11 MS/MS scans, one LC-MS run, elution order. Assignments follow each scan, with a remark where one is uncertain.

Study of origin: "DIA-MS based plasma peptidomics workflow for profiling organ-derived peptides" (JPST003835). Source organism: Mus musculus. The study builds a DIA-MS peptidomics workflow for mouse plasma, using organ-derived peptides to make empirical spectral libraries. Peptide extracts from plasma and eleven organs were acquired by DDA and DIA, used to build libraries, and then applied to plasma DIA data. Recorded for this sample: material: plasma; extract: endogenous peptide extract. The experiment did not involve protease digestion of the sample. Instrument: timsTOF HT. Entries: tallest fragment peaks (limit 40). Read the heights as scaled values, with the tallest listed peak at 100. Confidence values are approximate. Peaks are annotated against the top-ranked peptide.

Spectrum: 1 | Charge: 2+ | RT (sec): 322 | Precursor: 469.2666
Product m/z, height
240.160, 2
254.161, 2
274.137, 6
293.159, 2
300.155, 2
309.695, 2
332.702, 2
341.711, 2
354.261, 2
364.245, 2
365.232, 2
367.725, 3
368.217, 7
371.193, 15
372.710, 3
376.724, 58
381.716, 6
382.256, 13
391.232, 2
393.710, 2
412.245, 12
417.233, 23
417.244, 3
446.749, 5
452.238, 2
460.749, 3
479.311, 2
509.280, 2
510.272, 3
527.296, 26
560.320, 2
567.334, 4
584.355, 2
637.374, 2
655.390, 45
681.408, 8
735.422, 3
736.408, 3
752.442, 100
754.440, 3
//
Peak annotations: 254.161 (RP internal), 274.137 (y(3)), 332.702 (b(6) 2+), 367.725 (y(7)-H2O 2+), 368.217 (y(7)-NH3 2+), 371.193 (y(4)), 372.710 (b(7)-NH3 2+), 376.724 (y(7) 2+), 382.256 (PKR internal), 412.245 (y(8) 2+), 460.749 (precursor-NH3 2+), 479.311 (PKRP internal), 509.280 (y(5)-H2O), 510.272 (y(5)-NH3), 527.296 (y(5)), 567.334 (b(5)), 637.374 (y(6)-H2O), 655.390 (y(6)), 735.422 (y(7)-NH3), 752.442 (y(7))
Call: NAPKRPPSA
Conf.: almost certain, 99%
Could also be: nothing close

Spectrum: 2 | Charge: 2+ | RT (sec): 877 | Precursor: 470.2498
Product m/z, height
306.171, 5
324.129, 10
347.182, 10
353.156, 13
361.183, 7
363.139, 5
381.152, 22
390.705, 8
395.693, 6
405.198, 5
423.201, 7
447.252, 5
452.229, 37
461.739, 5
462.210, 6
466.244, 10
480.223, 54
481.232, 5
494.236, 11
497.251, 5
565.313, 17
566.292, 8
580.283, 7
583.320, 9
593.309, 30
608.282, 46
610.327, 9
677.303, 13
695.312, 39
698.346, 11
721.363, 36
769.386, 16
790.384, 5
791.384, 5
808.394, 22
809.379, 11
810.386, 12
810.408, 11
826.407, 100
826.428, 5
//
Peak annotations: 324.129 (ADH internal), 361.183 (b(7) 2+), 381.152 (GADH internal), 395.693 (b(8)-H2O 2+), 405.198 (y(8)-NH3 2+), 423.201 (ADHV internal), 452.229 (HVQS internal), 461.739 (precursor-NH3 2+), 466.244 (a(5)), 480.223 (DHVQ internal), 494.236 (b(5)), 565.313 (y(5)-H2O), 566.292 (y(5)-NH3), 583.320 (y(5)), 593.309 (b(6)), 698.346 (y(6)), 721.363 (b(7)), 769.386 (y(7)), 790.384 (b(8)-H2O), 808.394 (b(8)), 809.379 (y(8)-NH3), 826.407 (y(8))
Call: IGADHVQSL
Conf.: highly likely, 90%
Could also be: nothing close

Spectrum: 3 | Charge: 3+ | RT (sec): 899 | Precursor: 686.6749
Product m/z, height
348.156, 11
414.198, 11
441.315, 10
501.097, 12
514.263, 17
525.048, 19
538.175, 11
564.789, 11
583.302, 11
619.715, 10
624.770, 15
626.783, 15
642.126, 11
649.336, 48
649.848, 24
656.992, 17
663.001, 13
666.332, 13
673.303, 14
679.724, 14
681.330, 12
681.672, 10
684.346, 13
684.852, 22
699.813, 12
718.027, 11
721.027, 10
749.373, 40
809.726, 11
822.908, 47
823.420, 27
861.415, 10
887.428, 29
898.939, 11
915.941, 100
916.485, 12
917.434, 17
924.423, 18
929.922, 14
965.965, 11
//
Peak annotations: 348.156 (FEA internal), 414.198 (b(5)), 564.789 (b(12)-H2O 2+), 649.336 (y(12) 2+), 684.852 (y(13) 2+), 749.373 (y(14) 2+), 822.908 (y(15) 2+), 887.428 (y(16) 2+), 915.941 (y(17) 2+)
Call: AGVGEFEAGISKNGQTREHA
Conf.: highly likely, 90%
Could also be: nothing close

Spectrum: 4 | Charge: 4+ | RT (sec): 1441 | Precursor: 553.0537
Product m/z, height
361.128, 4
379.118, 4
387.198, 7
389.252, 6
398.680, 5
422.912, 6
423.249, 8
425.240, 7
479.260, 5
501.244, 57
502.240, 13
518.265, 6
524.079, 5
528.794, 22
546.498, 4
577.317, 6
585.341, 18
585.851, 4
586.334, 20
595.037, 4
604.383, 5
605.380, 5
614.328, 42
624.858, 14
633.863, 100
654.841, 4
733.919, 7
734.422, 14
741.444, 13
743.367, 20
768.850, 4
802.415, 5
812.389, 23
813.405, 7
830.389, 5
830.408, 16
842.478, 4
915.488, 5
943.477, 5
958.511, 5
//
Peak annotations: 387.198 (b(3)), 389.252 (y(3)), 422.912 (y(11) 3+), 423.249 (y(11) 3+ isotope), 425.240 (PLVD internal), 479.260 (y(8) 2+), 501.244 (b(4)), 528.794 (y(9) 2+), 577.317 (b(10) 2+), 585.341 (y(10) 2+), 586.334 (a(5)), 604.383 (y(5)), 614.328 (b(5)), 624.858 (y(11)-H2O 2+), 633.863 (y(11) 2+), 733.919 (y(13) 2+), 741.444 (y(6)), 743.367 (b(6)), 812.389 (b(7)-H2O), 830.408 (b(7)), 842.478 (y(7)), 915.488 (a(8)), 943.477 (b(8))
Call: RETNLESLPLVDTHSKRTL
Conf.: almost certain, 99%
Could also be: nothing close

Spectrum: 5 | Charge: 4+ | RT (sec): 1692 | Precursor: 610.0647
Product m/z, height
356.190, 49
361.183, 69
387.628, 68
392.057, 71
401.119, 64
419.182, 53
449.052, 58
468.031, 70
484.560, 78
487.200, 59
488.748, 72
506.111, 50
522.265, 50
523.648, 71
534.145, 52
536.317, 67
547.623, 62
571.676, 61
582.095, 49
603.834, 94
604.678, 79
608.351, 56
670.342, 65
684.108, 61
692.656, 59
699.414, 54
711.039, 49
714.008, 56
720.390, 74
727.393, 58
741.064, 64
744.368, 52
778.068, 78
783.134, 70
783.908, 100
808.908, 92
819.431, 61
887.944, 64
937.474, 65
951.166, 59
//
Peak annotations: 603.834 (b(11) 2+)
Call: LSSHIANVERVPFDAATLHTSTA
Conf.: about even, 60%
Could also be: another sequence or form [about even, 40%]

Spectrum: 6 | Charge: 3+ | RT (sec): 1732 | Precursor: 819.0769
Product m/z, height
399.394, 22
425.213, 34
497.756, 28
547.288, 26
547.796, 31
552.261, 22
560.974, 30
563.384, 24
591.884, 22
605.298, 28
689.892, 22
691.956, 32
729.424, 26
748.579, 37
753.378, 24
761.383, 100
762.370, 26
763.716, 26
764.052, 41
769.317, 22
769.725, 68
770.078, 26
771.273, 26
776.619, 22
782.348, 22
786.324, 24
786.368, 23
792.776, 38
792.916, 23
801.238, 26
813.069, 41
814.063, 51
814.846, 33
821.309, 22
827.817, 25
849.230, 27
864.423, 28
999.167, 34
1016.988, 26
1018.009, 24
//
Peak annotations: 425.213 (b(4)), 497.756 (b(9) 2+), 547.288 (b(10) 2+), 753.378 (b(14)-H2O 2+), 762.370 (b(14) 2+), 813.069 (precursor-H2O 3+)
Call: SSHIANVERVPFDAATLHTSTAM
Conf.: about even, 60%
Could also be: another sequence or form [about even, 40%]

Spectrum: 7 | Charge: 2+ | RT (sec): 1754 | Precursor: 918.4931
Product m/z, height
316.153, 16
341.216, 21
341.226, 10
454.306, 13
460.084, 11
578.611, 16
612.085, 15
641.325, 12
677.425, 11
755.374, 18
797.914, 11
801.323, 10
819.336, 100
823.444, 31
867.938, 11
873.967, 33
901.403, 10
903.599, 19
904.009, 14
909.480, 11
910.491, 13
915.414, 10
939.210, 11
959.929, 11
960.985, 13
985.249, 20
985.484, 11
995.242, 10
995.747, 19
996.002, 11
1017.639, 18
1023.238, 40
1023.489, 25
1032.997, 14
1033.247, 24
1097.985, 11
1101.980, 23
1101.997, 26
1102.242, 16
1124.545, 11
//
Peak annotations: 341.216 (b(3)), 454.306 (b(4)), 797.914 (y(16) 2+), 801.323 (y(8)-H2O), 819.336 (y(8)), 823.444 (b(16) 2+), 873.967 (b(17) 2+), 909.480 (precursor-H2O 2+), 1017.639 (b(10))
Call: LQVLGPKPALPEGTEDTA
Conf.: highly likely, 90%
Could also be: nothing close

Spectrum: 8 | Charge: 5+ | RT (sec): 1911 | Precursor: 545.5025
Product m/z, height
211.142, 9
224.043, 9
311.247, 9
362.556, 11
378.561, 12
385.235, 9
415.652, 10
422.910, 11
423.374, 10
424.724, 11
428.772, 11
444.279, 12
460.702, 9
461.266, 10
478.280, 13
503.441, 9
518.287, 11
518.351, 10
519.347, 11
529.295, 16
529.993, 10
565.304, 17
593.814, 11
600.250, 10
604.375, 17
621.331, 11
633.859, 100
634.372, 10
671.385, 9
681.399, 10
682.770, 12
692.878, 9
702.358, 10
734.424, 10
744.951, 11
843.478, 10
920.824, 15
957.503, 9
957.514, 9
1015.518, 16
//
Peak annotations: 422.910 (y(11) 3+), 604.375 (y(5)), 633.859 (y(11) 2+), 671.385 (b(6)), 681.399 (y(12)-H2O 2+), 957.514 (y(8)), 1015.518 (b(9))
Call: SSLNLRETNLESLPLVDTHSKRTL
Conf.: about even, 60%
Could also be: another sequence or form [about even, 40%]

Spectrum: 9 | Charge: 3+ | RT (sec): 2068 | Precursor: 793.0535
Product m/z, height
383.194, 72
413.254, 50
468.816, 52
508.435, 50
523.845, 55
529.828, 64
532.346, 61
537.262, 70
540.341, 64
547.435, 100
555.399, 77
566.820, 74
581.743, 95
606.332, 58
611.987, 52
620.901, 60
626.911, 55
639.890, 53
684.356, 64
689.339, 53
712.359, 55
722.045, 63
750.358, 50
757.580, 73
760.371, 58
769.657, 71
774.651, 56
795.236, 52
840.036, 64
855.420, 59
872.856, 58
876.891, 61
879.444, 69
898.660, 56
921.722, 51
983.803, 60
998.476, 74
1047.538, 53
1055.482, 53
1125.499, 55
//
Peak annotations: 383.194 (b(4)), 689.339 (y(12)-NH3 2+), 855.420 (b(16) 2+), 879.444 (y(8)), 1055.482 (y(19) 2+), 1125.499 (y(10))
Call: PAVDPLDSTSRIMDPNIVGNEH
Conf.: about even, 60%
Could also be: another sequence or form [about even, 40%]

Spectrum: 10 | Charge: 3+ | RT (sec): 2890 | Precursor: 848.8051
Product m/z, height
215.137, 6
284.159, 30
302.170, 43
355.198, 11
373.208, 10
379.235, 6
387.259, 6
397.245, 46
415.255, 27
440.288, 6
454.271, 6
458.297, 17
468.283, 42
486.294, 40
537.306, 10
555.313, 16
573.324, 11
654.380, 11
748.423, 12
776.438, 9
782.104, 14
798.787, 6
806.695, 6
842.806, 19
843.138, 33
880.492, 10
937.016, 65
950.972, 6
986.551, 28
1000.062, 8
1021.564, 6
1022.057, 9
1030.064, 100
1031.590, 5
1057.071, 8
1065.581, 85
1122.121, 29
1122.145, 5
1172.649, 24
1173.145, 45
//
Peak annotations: 215.137 (LT internal), 284.159 (b(3)-H2O), 302.170 (b(3)), 373.208 (TLAS internal), 387.259 (a(4)), 397.245 (b(4)-H2O), 415.255 (b(4)), 458.297 (a(5)), 468.283 (b(5)-H2O), 486.294 (b(5)), 555.313 (b(6)-H2O), 573.324 (b(6)), 654.380 (b(7)-H2O), 748.423 (y(20) 3+), 782.104 (y(21) 3+), 842.806 (precursor-H2O 3+), 843.138 (precursor-NH3 3+), 937.016 (y(16) 2+), 986.551 (y(17) 2+), 1021.564 (y(18)-NH3 2+), 1022.057 (y(18)-NH3 2+ isotope), 1030.064 (y(18) 2+), 1057.071 (y(19)-NH3 2+), 1065.581 (y(19) 2+), 1122.121 (y(20) 2+), 1172.649 (y(21) 2+), 1173.145 (y(21) 2+ isotope)
Call: SLTLASVNTDFAFSLYKKLALKN
Conf.: highly likely, 90%
Could also be: nothing close

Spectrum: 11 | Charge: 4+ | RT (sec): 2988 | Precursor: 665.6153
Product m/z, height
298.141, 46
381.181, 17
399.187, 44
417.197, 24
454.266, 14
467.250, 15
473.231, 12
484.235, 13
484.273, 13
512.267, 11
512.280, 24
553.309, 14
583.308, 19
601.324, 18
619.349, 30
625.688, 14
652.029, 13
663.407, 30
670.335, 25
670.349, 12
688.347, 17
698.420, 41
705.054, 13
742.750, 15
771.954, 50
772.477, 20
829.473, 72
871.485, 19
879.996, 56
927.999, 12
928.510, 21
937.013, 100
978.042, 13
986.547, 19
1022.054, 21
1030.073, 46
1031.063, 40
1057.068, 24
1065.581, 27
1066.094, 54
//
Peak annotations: 298.141 (b(3)-H2O), 399.187 (b(4)-H2O), 417.197 (b(4)), 512.267 (b(5)-H2O), 553.309 (y(14) 3+), 583.308 (b(6)-H2O), 601.324 (b(6)), 670.335 (b(7)-H2O), 688.347 (b(7)), 698.420 (y(12) 2+), 771.954 (y(13) 2+), 829.473 (y(14) 2+), 871.485 (y(15)-NH3 2+), 879.996 (y(15) 2+), 927.999 (y(16)-H2O 2+), 928.510 (y(16)-NH3 2+), 937.013 (y(16) 2+), 978.042 (y(17)-NH3 2+), 986.547 (y(17) 2+), 1030.073 (y(18) 2+), 1057.068 (y(19)-NH3 2+), 1065.581 (y(19) 2+)
Call: DSLTLASVNTDFAFSLYKKLALKN
Conf.: highly likely, 90%
Could also be: nothing close